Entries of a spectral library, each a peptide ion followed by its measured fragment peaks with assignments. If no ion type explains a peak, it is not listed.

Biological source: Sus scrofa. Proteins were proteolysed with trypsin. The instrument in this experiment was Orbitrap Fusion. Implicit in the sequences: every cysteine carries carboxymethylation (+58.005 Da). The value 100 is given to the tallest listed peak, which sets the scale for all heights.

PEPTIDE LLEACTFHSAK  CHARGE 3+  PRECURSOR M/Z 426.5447
120.081 5 immonium F
129.102 14 y1-18
130.086 11 y1-17
147.113 19 y1
173.092 26 EA-28 internal
183.076 12 EA-18 internal
199.180 100 a2
201.087 8 EA internal
205.064 13 AC-28 internal
215.139 32 LE-28 internal
218.150 10 y2
225.098 9 HS internal
227.175 19 b2
233.059 4 AC internal
243.134 24 LE internal
285.135 5 FH internal
296.135 4 HSA internal
305.182 36 y3
345.682 8 y6^2+
386.183 5 TFH internal
417.185 5 y7-18^2+
424.230 11 y4-18
442.241 38 y4
461.708 16 y8^2+
517.225 47 y9-18^2+
526.234 9 y9^2+
547.198 5 CTFH internal
571.298 4 y5-18
582.772 4 y10^2+
589.309 32 y5
672.347 5 y6-18
690.357 45 y6
833.359 8 y7-18
834.342 4 y7-17
851.370 44 y7
904.391 5 y8-18
922.406 46 y8
1051.447 10 y9
Match confidence: high, 99%

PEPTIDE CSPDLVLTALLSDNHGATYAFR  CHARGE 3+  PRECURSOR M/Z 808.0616
175.119 10 y1
185.092 7 SP internal
213.087 36 PD internal
221.059 28 a2
231.044 7 b2-18
249.055 15 b2
268.166 8 LTA-18 internal
286.177 6 LTA internal
326.172 39 PDL internal
399.261 8 LTAL internal
425.240 25 PDLV internal
443.123 7 b4-18
461.137 7 b4
518.751 11 y9^2+
538.323 10 PDLVL internal
546.229 7 a5
556.206 7 b5-18
574.221 13 b5
576.267 11 y10^2+
619.783 17 y11^2+
673.288 9 b6
676.326 28 y12^2+
725.381 23 y20^3+
728.374 7 y6
732.866 25 y13^2+
733.370 27 y13^2+ iso1
768.388 32 y14^2+
785.399 29 y7
810.407 8 y15-17^2+
818.910 87 y15^2+
866.456 8 y16-18^2+
866.946 18 y16-17^2+
875.452 100 y16^2+
915.982 7 y17-18^2+
922.451 20 y8
924.985 47 y17^2+
925.486 60 y17^2+ iso1
981.538 14 y18^2+
1036.501 17 y9
1039.033 13 y19^2+
1087.569 26 y20^2+
1151.530 19 y10
1238.558 45 y11
1351.630 17 y12
1464.736 6 y13
1465.738 7 y13 iso1
Match confidence: high, 99%

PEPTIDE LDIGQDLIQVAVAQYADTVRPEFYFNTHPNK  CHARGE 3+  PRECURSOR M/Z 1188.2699
201.125 7 a2
229.121 10 b2
270.185 25 VAV internal
301.117 8 GQD internal
342.207 11 b3
358.214 32 y3
414.204 22 DIGQ internal
454.311 20 LIQV internal
527.289 15 b5
624.307 14 b6-18
642.319 20 b6
737.394 10 b7-18
755.407 25 b7
868.490 9 b8
875.447 9 y14^2+
875.955 11 y14^2+ iso1
996.551 9 b9
1050.020 7 y17^2+
1050.515 10 y17^2+ iso1
1114.047 10 y18^2+
1149.569 35 y19^2+
1150.069 59 y19^2+ iso1
1190.604 8 y20-17^2+
1199.097 17 y20^2+
1199.604 35 y20^2+ iso1
1226.120 11 y21-17^2+
1234.620 56 y21^2+
1275.624 9 y22-17^2+
1284.148 31 y22^2+
1284.658 57 y22^2+ iso1
1339.682 25 y23-17^2+
1348.186 55 y23^2+
1348.688 100 y23^2+ iso1
1393.655 7 y11
1404.720 28 y24^2+
1518.790 23 y26^2+
Match confidence: high, 99%

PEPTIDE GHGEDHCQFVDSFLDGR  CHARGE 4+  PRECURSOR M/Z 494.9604
158.092 6 y1-17
167.092 4 a2
175.119 10 y1
195.087 18 b2
219.149 7 FV-28 internal
230.629 7 y4^2+
232.140 81 y2
247.144 4 FV internal
304.162 6 y5^2+
330.141 6 y3-17
347.167 100 y3
460.251 95 y4
461.659 39 b8^2+
526.191 5 b9-18^2+
526.683 5 b9-17^2+
535.193 61 b9^2+
584.727 24 b10^2+
607.320 15 y5
633.237 10 b6
642.240 33 b11^2+
676.751 26 b12-18^2+
685.756 20 b12^2+
694.350 10 y6
750.287 4 b13-18^2+
750.786 4 b13-18^2+ iso1
794.250 5 b7
809.377 9 y7
922.305 9 b8
1069.373 11 b9
1168.437 5 b10
1352.489 4 b12-18
Match confidence: high, 99%